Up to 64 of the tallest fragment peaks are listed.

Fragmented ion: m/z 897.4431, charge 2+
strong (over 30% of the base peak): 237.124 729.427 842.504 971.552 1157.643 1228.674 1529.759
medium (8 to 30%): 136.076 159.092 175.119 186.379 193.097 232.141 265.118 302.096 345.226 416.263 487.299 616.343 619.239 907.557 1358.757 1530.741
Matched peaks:
m/z 175.119: y1
m/z 232.141: y2
m/z 345.226: y3
m/z 416.263: y4
m/z 487.299: y5
m/z 616.343: y6
m/z 729.427: y7
m/z 842.504: y8
m/z 971.552: y9
m/z 1157.643: y10
m/z 1228.674: y11
m/z 1529.759: y14
m/z 265.118: b2
m/z 619.239: b6-H2O
m/z 237.124: a2
m/z 302.096: internal GDE
m/z 136.076: imm Y
m/z 159.092: imm W
Candidate: TYGDEAWEILEAAIGR - confident
Modifications: none; Formula: C80H120N20O27; Theoretical neutral mass: 1792.8632 Da; Mass error: +4.7 ppm; Explained intensity: 91%; Backbone bonds with an ion: 12 of 15; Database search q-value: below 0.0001; Observed mass: 1792.872 Da; Order taken from the database: T1-Y2, G3-E5

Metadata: organism=Paracoccus denitrificans PD1222. Conditions of this sample: strain: PD1222; material: cells; time: mid-exponential phase; extract: SDS lysate, tryptic peptides (SP3). Cleavage enzyme: trypsin. MS/MS acquired on Q Exactive.